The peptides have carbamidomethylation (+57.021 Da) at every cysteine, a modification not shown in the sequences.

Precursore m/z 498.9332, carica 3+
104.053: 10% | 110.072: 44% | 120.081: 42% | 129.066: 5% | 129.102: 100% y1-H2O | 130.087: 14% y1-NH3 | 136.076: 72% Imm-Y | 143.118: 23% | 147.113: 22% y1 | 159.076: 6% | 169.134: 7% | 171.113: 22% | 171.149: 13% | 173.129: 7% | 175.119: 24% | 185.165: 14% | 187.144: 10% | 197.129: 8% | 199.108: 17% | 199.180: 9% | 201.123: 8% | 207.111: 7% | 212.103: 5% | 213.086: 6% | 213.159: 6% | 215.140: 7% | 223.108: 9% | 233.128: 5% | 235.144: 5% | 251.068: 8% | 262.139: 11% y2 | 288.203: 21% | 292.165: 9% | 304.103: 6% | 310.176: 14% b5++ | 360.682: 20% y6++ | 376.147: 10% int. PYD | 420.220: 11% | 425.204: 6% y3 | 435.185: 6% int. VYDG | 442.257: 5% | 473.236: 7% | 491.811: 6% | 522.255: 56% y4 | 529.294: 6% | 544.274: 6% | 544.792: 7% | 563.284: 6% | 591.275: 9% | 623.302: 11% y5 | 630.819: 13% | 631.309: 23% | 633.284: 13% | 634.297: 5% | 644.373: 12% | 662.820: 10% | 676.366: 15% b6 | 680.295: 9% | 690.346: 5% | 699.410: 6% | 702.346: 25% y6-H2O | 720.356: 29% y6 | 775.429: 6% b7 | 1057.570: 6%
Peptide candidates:
1. LKVYDGVPTPYDK [very high]
Calculated monoisotopic mass: 1493.7766 Da; Matched intensity: 44%; Cleavages seen: 8 of 12; Order not shown by the fragments: L1-D5

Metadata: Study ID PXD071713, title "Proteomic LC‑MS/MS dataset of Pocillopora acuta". The material is from Pocillopora acuta. Conditions of this sample: material: whole larvae (pool of 10); time: planula larva. The digestion used trypsin. Instrument: Q Exactive HF (fragmentation by HCD).